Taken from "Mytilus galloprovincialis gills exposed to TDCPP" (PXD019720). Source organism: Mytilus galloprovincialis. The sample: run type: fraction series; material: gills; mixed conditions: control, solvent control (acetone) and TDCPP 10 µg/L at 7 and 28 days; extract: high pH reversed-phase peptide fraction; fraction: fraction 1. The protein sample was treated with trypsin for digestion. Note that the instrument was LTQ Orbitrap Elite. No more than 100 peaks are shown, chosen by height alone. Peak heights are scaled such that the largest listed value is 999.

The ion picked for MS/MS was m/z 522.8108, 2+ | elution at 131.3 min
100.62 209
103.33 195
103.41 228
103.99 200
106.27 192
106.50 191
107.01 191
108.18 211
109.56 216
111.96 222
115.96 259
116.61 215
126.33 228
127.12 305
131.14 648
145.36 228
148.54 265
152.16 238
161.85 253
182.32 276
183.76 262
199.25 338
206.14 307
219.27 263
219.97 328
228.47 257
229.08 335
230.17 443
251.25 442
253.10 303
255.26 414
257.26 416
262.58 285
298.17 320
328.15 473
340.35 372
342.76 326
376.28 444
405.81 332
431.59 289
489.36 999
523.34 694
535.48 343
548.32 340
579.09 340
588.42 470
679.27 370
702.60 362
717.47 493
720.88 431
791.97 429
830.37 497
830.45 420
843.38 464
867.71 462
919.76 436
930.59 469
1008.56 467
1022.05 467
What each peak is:
376.28	y1
489.36	y2
588.42	y3
717.47	y4
229.08	b2
328.15	b3
230.17	intact tag
127.12	tag reporter
131.14	tag reporter
Sequence: (ac)-ADVEVLK(tmt)
Assignment confidence: 98%
Mods: acetylation on the N-terminus and a TMT 6/10/11-plex tag on K7
Molecular formula: C44[13C]4H82N9[15N]O15
Monoisotopic mass: 1043.6066 Da
Precursor error: +0.5 ppm
Share of listed intensity explained: 22%
Backbone bonds with an ion: 5 of 6
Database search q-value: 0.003
Neutral mass: 1043.607 Da